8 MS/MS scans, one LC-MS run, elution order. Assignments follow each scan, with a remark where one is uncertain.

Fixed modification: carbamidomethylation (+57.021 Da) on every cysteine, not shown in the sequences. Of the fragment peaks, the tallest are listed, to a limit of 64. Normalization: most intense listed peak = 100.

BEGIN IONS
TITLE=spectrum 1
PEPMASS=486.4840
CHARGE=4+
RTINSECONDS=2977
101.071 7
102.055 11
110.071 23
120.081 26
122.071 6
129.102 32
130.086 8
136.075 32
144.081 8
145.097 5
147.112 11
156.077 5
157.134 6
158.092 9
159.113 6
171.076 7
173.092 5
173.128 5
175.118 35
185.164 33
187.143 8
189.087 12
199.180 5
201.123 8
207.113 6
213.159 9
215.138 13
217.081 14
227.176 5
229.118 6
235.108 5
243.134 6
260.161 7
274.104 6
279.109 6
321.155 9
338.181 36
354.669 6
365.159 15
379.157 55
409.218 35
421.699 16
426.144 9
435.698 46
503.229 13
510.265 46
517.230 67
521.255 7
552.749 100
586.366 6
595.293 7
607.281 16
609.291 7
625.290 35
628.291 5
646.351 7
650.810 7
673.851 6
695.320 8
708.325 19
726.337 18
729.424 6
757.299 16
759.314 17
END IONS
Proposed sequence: (fo)-HEMPPHIYAITDTAYR - fairly confident
Monoisotopic mass: 1941.9043 Da | Error: +1.3 ppm | Protein match: Myosin-9 (MYH9, P35579) | Location: 144-159 | Taxon: Homo sapiens | Order taken from the database: H1-M3, P4-H6
Annotation:
102.055: Imm-E
110.071: Imm-H
136.075: Imm-Y
145.097: int(TA-28)
158.092: y1-17
173.092: int(TA)
175.118: y1
187.143: int(IT-28)
189.087: int(TD-28)
207.113: int(YA-28)
215.138: int(IT)
217.081: int(TD)
235.108: int(YA)
321.155: y2-17
338.181: y2
354.669: y6-18^2
379.157: b6^2
409.218: y3
426.144: b3
435.698: b7^2
510.265: y4
517.230: b8^2
552.749: b9^2
607.281: y5-18
609.291: b10^2
625.290: y5
650.810: b11-18^2
708.325: y6-18
726.337: y6
757.299: b6

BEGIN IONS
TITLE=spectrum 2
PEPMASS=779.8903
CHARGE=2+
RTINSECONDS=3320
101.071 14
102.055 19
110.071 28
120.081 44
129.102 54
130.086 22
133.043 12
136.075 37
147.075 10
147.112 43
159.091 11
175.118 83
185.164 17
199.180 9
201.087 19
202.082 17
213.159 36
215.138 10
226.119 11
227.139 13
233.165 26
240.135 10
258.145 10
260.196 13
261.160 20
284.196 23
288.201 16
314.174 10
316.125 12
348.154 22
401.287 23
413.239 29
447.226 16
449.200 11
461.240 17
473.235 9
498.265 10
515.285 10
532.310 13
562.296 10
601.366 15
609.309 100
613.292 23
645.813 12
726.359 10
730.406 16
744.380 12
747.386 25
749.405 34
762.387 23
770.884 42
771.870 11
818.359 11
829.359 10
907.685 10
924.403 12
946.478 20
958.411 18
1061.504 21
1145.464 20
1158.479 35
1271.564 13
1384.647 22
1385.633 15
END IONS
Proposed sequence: (fo)-VVDRDSEEAEIIR - tentative
Annotation:
102.055: Imm-E
175.118: y1
227.139: b2
288.201: y2
314.174: a3
401.287: y3
498.265: b4
601.366: y5
609.309: y10^2
613.292: b5
730.406: y6
770.884: parent-18^2
829.359: b7
946.478: y8
958.411: b8
1061.504: y9
1158.479: b10
1271.564: b11
1384.647: b12

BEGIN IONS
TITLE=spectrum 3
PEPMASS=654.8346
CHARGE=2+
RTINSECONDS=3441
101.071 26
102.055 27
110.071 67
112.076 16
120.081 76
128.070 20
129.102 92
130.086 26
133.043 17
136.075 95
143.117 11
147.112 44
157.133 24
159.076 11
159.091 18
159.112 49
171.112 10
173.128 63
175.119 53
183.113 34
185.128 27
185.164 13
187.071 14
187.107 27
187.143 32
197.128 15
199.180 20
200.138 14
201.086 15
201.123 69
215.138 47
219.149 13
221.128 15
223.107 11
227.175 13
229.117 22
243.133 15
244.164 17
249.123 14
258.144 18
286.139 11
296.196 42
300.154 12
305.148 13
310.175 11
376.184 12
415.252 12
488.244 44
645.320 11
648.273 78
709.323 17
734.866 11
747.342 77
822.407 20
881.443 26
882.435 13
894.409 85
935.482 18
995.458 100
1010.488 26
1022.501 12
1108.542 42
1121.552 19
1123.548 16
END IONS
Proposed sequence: VTITFVCPSER - confident
Monoisotopic mass: 1307.6544 Da | Error: +0.2 ppm | Protein match: Cation-independent mannose-6-phosphate receptor (IGF2R, P11717) | Location: 282-292 | Taxon: Homo sapiens | Specificity: one end was not made by the enzyme | Order taken from the database: V1-T2, P8-E10
Annotation:
102.055: Imm-E
120.081: Imm-F
133.043: Imm-C(cam)
173.128: a2
175.119: y1
183.113: b2-18
201.123: b2
296.196: b3-18
415.252: b4
488.244: y4
648.273: y5
747.342: y6
894.409: y7
995.458: y8
1108.542: y9

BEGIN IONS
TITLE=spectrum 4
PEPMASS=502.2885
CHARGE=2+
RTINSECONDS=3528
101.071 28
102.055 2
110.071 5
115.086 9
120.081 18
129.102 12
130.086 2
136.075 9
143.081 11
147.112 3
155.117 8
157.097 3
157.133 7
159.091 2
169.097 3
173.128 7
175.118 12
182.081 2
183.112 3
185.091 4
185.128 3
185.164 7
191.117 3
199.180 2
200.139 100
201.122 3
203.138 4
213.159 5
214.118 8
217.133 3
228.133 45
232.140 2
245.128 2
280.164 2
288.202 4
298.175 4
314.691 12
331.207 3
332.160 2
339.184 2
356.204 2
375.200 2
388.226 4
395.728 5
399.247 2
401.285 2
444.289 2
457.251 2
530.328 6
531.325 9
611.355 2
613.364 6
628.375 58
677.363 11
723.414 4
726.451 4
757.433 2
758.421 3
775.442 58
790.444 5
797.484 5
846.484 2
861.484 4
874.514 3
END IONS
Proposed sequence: AAALM(ox)ELLR - fairly confident
Monoisotopic mass: 1002.5532 Da | Error: +9.2 ppm | Protein match: Angiomotin (AMOT, Q4VCS5) | Location: 657-665 | Taxon: Homo sapiens | Specificity: one end was not made by the enzyme | Order taken from the database: none
Annotation:
102.055: Imm-E
115.086: a2
143.081: b2
175.118: y1
214.118: b3
288.202: y2
339.184: y5^2
395.728: y6^2
401.285: y3
530.328: y4
613.364: y5-64
677.363: y5
726.451: y6-64
790.444: y6
797.484: y7-64
861.484: y7

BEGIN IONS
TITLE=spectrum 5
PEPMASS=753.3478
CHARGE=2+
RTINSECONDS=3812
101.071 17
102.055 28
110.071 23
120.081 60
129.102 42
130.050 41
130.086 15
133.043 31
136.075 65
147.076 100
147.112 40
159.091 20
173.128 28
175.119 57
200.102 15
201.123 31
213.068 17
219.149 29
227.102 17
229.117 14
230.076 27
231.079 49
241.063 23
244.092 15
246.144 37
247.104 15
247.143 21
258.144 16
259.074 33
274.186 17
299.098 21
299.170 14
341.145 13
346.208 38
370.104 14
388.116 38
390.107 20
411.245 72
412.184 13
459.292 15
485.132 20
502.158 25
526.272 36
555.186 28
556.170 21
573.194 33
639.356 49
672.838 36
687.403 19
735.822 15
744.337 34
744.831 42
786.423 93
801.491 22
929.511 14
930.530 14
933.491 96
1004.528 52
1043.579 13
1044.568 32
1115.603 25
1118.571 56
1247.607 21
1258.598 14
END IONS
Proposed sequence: no peptide assigned

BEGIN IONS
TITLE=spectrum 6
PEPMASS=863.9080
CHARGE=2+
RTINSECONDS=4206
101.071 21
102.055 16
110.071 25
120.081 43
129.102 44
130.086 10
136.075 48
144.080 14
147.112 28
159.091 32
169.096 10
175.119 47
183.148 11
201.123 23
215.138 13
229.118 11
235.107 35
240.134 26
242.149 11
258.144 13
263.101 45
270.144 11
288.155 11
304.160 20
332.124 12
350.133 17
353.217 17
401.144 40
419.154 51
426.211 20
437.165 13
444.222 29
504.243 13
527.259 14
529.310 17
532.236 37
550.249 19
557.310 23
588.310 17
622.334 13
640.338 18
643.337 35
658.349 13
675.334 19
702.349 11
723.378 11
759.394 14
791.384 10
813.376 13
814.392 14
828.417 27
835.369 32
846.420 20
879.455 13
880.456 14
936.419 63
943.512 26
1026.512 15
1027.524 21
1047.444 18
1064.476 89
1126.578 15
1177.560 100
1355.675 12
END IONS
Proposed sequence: DFSSIIQTCSGNIQ(deam)R - fairly confident
Monoisotopic mass: 1725.7992 Da | Error: +1.3 ppm | Protein match: Syntaxin-12 (STX12, Q86Y82) | Location: 21-35 | Taxon: Homo sapiens | Order taken from the database: D1-F2, G11-I13
Annotation:
101.071: Imm-Q
120.081: Imm-F
175.119: y1
201.123: int(SI)
235.107: a2
242.149: int(IQ)
263.101: b2
270.144: int(SSI-18)
288.155: int(SSI)
304.160: y2
332.124: b3-18
350.133: b3
419.154: b4-18
437.165: b4
532.236: b5-18
550.249: b5
588.310: y5
675.334: y6
791.384: b7
835.369: y7
936.419: y8
1047.444: y9-17
1064.476: y9
1177.560: y10

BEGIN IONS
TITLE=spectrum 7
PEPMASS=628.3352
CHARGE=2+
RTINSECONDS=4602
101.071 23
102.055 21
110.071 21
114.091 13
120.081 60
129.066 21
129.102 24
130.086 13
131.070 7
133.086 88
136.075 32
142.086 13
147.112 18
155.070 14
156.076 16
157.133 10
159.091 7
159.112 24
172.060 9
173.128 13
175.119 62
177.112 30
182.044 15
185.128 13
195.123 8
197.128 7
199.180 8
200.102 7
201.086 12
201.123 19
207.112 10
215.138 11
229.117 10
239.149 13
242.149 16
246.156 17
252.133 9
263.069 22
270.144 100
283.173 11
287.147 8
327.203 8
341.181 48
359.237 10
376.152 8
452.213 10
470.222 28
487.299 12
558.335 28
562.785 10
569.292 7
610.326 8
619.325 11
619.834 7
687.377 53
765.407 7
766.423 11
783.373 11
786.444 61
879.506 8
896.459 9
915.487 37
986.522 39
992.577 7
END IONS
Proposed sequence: (fo)-IQAEVEAQLAR - fairly confident
Monoisotopic mass: 1254.6568 Da | Error: -0.8 ppm | Protein match: Unconventional myosin-VI (MYO6, Q9UM54) | Location: 981-991 | Taxon: Homo sapiens | Order taken from the database: none
Annotation:
101.071: Imm-Q
102.055: Imm-E
114.091: a1
142.086: b1
157.133: int(LA-28)
175.119: y1
185.128: int(LA)
200.102: int(QA)
201.086: int(AE)
201.123: int(EV-28)
229.117: int(EV)
242.149: a2
246.156: y2
252.133: b2-18
270.144: b2
341.181: b3
359.237: y3
452.213: b4-18
470.222: b4
487.299: y4
558.335: y5
569.292: b5
619.325: parent-18^2
687.377: y6
786.444: y7
915.487: y8
986.522: y9

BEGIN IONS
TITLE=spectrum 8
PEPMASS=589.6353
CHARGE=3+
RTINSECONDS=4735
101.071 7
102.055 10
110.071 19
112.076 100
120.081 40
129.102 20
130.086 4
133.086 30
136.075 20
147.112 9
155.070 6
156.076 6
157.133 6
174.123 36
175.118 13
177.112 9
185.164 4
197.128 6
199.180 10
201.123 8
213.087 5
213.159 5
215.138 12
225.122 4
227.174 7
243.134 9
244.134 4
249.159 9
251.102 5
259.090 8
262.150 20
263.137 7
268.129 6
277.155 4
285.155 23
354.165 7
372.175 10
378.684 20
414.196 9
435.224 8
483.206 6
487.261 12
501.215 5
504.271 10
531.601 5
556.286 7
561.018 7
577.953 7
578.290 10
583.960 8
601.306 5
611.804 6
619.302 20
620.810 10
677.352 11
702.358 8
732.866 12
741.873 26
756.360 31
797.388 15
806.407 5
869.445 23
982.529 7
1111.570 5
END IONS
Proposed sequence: K(fo)QELEEILHDLESR - leaning; (fo)-KQELEEILHDLESR - doubtful
Positional isomers that this scan does not fully resolve.
Annotation for the leading candidate:
101.071: Imm-Q
102.055: Imm-E
110.071: Imm-H
129.102: a1
175.118: y1
199.180: int(IL-28)
215.138: int(EL-28)
225.122: int(EL-18)
227.174: int(IL)
243.134: int(EL)
259.090: int(EE)
262.150: y2
268.129: b2-17
285.155: b2
354.165: int(ELE-18)
372.175: int(ELE)
378.684: y6^2
414.196: b3
435.224: y7^2
501.215: int(ELEE)
504.271: y4
556.286: y9^2
583.960: parent-17^3
611.804: y10-18^2
619.302: y5
620.810: y10^2
677.352: y11^2
732.866: y12-18^2
741.873: y12^2
756.360: y6
797.388: y13-17^2
869.445: y7
982.529: y8
1111.570: y9

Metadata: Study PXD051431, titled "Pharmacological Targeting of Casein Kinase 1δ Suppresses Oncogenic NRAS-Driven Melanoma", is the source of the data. Organism of origin: Homo sapiens. Sample conditions: material: cells; treatment: bait: FLAG-S-USP46; extract: tandem affinity purification (anti-FLAG then S-protein). Protease: trypsin. Instrument and fragmentation method: Q Exactive, HCD.